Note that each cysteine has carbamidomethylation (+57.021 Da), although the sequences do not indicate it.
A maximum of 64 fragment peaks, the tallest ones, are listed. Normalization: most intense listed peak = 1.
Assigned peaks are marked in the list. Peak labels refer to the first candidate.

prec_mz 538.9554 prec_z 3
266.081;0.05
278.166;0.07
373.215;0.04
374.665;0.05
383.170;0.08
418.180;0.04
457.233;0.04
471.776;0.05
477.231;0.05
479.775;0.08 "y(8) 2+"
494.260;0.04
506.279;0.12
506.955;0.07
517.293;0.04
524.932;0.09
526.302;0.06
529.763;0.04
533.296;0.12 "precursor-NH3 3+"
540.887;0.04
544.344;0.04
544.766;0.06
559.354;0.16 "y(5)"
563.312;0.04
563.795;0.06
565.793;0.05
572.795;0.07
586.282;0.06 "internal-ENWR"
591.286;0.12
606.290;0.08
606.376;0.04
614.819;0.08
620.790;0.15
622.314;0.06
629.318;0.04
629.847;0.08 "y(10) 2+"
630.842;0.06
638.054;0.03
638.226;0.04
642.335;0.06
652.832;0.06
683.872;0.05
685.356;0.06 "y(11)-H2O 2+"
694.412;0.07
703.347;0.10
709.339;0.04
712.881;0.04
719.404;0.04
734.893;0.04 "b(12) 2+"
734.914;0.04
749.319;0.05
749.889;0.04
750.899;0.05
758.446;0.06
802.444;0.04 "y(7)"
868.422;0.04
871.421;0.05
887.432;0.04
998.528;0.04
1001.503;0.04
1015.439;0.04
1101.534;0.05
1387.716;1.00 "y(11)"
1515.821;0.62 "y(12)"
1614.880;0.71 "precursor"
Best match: VKENWRQDEGLLK
Confidence: confident, 98%
Mods: none
Molecular formula: C71H115N21O22
Calculated monoisotopic mass: 1613.8526 Da
Explained intensity: 50%
Cleavages seen: 7 of 12
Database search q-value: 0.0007
Precursor neutral mass: 1613.844 Da
Order not shown by the fragments: N4-W5, Q7-D8, E9-L12

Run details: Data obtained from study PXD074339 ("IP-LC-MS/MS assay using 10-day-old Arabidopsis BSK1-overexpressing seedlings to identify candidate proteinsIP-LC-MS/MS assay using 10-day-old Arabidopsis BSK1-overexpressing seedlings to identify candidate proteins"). Sample origin: Arabidopsis thaliana. Sample conditions: material: seedlings; time: 10 days; extract: anti-GFP immunoprecipitation. Protease for the digest: trypsin. Spectra were acquired by CID fragmentation; the instrument was timsTOF Pro.